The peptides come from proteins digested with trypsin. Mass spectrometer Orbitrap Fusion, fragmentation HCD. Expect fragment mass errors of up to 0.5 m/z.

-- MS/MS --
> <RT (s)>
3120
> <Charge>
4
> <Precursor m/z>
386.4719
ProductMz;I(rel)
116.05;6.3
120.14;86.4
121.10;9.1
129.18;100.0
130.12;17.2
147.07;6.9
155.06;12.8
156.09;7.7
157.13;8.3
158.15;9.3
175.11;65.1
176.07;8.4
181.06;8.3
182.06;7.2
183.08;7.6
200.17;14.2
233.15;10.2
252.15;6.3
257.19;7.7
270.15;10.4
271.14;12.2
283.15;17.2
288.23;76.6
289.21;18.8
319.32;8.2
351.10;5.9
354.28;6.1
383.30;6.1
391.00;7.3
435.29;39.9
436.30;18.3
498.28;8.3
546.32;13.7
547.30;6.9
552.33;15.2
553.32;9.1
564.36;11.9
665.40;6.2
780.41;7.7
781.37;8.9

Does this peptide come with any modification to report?
No, none to report.

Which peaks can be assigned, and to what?
y1 +R (175.11); y2 +I (288.23); y3 +F (435.29); y4 +E (564.36); b2 +KA (200.17); b4 +PG (354.28); y1-H2O (157.13); y1-NH3 (158.15); y2-H2O (270.15); y2-NH3 (271.14); b2-NH3 (183.08); immonium F (120.14)

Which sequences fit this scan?
KAPGKPTALDEFIR, probability 99%

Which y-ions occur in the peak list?
y1, y2, y3 and y4.

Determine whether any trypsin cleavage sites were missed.
missed=1; after K1.

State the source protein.
Protease modulator HflK (N4G62_08620, A0ABU5LQ82, Sphingomonas sanguinis), residues 46 to 59.